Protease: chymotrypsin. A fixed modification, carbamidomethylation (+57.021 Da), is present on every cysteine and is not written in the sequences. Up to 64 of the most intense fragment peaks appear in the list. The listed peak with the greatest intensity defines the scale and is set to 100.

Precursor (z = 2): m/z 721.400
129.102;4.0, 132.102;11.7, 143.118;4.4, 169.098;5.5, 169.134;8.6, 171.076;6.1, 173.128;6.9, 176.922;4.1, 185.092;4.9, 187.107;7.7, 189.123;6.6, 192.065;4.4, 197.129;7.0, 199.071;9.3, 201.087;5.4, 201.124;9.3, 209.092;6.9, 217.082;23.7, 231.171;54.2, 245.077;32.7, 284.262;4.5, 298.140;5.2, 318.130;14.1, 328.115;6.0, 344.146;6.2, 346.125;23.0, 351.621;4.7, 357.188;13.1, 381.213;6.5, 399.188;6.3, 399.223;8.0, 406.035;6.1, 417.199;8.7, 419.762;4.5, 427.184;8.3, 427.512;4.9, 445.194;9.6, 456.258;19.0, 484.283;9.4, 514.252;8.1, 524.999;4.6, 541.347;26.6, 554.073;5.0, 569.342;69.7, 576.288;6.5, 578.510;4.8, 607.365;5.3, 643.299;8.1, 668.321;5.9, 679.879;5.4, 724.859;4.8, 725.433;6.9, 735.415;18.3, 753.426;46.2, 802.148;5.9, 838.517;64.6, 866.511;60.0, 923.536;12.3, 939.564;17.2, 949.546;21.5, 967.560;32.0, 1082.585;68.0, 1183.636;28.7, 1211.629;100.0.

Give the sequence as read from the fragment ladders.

The 2+ precursor ion, m/z 721.400, has neutral mass 1440.785 Da.

y series, reading in from the C-terminus, initial value water plus a proton (19.018):
y1 132.102: +113.084 = L/I
y2 231.171: +99.069 = V
y? 576.288: +345.117 = a gap, left open
Subtract the last y ion from the whole peptide (MH+): 865.50 = a gap, left open

Here is the b series, read from the N-terminus and starting from a proton (1.007):
b2 201.087: +200.080 = a mass that would fit A + E
b3 357.188: +156.101 = R
b4 456.258: +99.070 = V
b5 569.342: +113.084 = L/I
b7 753.426: +184.084 = a mass that would fit P + S
b8 866.511: +113.085 = L/I
b9 967.560: +101.049 = T
b10 1082.585: +115.025 = perhaps D
b11 1211.629: +129.044 = E
The last b ion falls 212.15 short of MH+ minus water, which corresponds to a mass that would fit L/I + V

These singly charged ions give only part of the sequence: {200.080}RVL{184.084}LT{115.025}EVL. I and L are not distinguished.

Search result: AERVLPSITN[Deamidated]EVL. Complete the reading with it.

200.080 = AE (calculated 200.080)
184.084 = PS (calculated 184.085)
115.025 = N[Deamidated] (calculated 115.027)
Total: 1440.782 Da calculated, 1440.785 Da from the precursor.

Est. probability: 0.99
Assignments:
132.10  y1
173.13  int(SI-CO)
185.09  int(PS)
199.07  int(TN[Deamidated]-H2O)
201.09  b2
201.12  int(SI)
217.08  int(TN[Deamidated])
231.17  y2
245.08  int(N[Deamidated]E)
328.12  int(TN[Deamidated]E-H2O)
344.15  int(N[Deamidated]EV)
346.13  int(TN[Deamidated]E)
357.19  b3
399.22  int(PSIT)
417.20  int(SITN[Deamidated])
445.19  int(TN[Deamidated]EV)
456.26  b4
484.28  b9(2+)
514.25  int(PSITN[Deamidated])
541.35  a5
569.34  b5
576.29  y5
643.30  int(PSITN[Deamidated]E)
725.43  a7
735.42  b7-H2O
753.43  b7
838.52  a8
866.51  b8
939.56  a9
949.55  b9-H2O
967.56  b9
1082.59  b10
1183.64  a11
1211.63  b11